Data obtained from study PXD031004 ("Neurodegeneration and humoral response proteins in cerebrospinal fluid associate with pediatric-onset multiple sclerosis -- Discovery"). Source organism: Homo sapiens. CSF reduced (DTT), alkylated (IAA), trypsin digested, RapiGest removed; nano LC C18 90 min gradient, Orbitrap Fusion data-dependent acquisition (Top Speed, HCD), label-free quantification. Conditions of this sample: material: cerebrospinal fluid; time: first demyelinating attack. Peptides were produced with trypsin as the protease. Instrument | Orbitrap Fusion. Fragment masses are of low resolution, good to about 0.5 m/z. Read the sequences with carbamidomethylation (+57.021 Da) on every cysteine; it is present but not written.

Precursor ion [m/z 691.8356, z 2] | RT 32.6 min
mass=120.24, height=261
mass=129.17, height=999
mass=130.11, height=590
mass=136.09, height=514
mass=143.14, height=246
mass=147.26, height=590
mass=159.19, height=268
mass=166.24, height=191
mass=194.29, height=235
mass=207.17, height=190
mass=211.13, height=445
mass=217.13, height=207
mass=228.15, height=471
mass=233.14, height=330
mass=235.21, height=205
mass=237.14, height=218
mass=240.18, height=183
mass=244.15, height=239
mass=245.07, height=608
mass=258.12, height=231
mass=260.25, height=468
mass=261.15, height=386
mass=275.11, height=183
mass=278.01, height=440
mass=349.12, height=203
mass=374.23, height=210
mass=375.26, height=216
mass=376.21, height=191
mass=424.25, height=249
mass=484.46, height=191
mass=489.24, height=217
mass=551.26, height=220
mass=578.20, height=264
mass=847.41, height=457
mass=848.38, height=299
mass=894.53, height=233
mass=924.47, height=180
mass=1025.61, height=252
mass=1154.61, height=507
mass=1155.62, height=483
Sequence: KMNNVYEEEVK (prob. 60%) or NMQDLVEDYKK (prob. 10%)
Precursor neutral mass: 1381.657 Da
Fragment annotation under the best match:
y1-H2O+ 129.17
y1+ 147.26
Y immonium 136.09
y2-H2O+ 228.15
b2+ 260.25
y3+ 375.26
b3+ 374.23